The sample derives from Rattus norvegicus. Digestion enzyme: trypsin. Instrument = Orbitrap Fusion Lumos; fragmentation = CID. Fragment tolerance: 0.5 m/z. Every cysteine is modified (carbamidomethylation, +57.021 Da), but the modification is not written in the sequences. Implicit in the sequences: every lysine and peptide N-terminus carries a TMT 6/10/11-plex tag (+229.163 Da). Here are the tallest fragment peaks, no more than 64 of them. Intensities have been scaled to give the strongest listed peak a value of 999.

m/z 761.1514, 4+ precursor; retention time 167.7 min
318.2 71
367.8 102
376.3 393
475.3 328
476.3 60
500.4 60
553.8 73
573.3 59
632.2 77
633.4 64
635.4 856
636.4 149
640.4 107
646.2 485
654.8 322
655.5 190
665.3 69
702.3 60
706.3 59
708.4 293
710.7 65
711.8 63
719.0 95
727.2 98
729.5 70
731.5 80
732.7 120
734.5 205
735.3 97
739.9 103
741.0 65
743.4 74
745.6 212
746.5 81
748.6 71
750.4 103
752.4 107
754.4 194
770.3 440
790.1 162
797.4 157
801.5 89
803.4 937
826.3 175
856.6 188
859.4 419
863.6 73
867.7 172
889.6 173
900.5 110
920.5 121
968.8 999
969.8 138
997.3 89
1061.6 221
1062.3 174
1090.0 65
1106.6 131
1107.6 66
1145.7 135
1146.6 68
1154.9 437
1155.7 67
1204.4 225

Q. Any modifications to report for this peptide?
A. Nope.

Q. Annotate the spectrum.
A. [(376.3, "y1 +K"), (475.3, "y2 +V"), (635.4, "y3 +C"), (318.2, "y3^2"), (734.5, "y4 +V"), (367.8, "y4^2"), (863.6, "y5 +E"), (920.5, "y6 +G"), (1106.6, "y8 +GE"), (553.8, "y8^2"), (732.7, "y9^2 +K"), (803.4, "y11^2 +AA"), (900.5, "b6"), (1145.7, "b8 +MN"), (654.8, "b9^2 +Y"), (719.0, "b10^2 +Q"), (754.4, "b11^2 +A"), (790.1, "b12^2 +A"), (968.8, "b13^2 +K"), (1061.6, "b15^2 +GE"), (1090.0, "b16^2 +G"), (1154.9, "b17^2 +E"), (1204.4, "b18^2 +V"), (745.6, "b11-H2O^2"), (867.7, "y12^2 or y19^3"), (997.3, "b14^2 or y14-H2O^2"), (476.3, "y2 iso1"), (636.4, "y3 iso1"), (735.3, "y4 iso1"), (1107.6, "y8 iso1"), (1146.6, "b8 iso1")]

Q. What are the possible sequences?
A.
1) LVDVEDMNYQAAKGEGEVCVK, 0.99

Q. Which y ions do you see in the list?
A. y1, y2, y3, y4, y5, y6, y8, y9 and y11.

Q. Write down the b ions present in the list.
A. b6, b8, b9, b10, b11, b12, b13, b15, b16, b17 and b18.

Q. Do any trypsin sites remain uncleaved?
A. Yes: after K13 (1 in all).

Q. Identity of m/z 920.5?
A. m/z 920.5 is assigned as y6, that is, the last 6 residues (GEVCVK), charge 1+.